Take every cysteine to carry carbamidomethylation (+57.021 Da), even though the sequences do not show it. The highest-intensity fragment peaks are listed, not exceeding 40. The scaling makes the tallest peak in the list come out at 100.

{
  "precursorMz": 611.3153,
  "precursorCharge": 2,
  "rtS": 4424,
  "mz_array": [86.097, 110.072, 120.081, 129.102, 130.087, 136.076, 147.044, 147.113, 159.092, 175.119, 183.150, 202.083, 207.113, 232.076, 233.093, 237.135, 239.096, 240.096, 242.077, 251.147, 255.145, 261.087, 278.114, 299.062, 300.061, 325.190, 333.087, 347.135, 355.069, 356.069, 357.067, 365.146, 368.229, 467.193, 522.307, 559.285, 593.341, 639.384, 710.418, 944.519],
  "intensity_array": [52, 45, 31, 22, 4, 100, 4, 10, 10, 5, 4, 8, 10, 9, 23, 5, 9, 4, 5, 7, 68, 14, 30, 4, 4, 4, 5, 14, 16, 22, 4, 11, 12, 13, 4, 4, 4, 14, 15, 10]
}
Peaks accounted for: y2 +HV at 255.15, y3 +I at 368.23, y6 +GTL at 639.38, y7 +A at 710.42, y9 +SF at 944.52, b2 +YN at 278.11, b3 +S at 365.15, y2-H2O at 237.14, b2-NH3 at 261.09, b3-H2O at 347.14, internal NS at 202.08, imm L/I at 86.10, imm H at 110.07, imm F at 120.08, imm Y at 136.08
Best match: YNSFAGTLIHV 99%
Calculated monoisotopic mass: 1220.6190 Da | Precursor error: -2.4 ppm | Explained intensity: 67% | Bond coverage: 6 of 10 | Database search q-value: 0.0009 | Protein match: C1q domain-containing protein (DPMN_133678, A0A9D4FUQ7) | Order not fixed by the main ion series: Y1-N2, G6-L8, H10-V11

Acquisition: The sample analysed here came from Dreissena polymorpha. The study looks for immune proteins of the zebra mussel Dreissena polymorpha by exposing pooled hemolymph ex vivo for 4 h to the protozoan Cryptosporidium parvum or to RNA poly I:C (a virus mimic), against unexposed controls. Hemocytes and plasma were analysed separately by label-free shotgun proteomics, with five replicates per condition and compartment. Enzyme used for proteolysis: trypsin. The peptides were measured on Q Exactive HF.